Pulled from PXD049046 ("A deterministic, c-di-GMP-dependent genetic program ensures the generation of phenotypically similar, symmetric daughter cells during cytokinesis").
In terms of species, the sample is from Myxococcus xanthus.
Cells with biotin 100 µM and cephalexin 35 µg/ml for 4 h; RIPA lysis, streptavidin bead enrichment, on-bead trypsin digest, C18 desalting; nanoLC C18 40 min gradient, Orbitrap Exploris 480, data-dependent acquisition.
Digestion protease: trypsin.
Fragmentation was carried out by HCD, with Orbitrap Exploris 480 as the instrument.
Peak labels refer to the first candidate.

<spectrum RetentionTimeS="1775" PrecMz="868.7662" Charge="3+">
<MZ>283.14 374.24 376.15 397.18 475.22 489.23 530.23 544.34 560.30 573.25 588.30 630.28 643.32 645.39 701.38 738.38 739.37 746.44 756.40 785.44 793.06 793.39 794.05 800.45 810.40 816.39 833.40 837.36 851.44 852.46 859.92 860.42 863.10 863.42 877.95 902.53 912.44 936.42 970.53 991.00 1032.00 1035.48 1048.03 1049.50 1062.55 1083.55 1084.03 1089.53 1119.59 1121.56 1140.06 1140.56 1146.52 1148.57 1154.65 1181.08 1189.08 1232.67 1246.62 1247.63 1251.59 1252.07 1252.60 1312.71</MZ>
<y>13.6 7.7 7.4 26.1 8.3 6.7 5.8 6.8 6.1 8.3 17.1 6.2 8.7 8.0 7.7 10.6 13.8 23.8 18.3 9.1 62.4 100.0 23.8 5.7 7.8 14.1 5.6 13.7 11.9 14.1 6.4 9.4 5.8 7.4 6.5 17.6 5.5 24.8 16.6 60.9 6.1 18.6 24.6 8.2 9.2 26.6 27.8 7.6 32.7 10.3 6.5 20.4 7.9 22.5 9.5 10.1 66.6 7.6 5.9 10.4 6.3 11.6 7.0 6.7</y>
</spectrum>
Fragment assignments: 793.39: y23^3+ isotope | 1189.08: y23^2+ | 793.06: y23^3+ | 991.00: y19^2+ | 1119.59: y12 | 1083.55: y21^2+ | 397.18: internal-NPNA | 1048.03: y20^2+ | 746.44: y8 | 1140.56: y22^2+ | 902.53: y10 | 283.14: internal-PNA | 1062.55: y11 | 645.39: y7 | 374.24: y4 | 1232.67: y13 | 544.34: y6 | 560.30: y12^2+ | 863.10: precursor-NH3^3+
Possible sequences:
1) INPNANPEQVC(+57.02)LLGC(+57.02)GVTTGLGAVK, carrying a sodium ion in place of a proton (+21.982 Da) at an undetermined site (90%)
Measured neutral mass: 2603.277 Da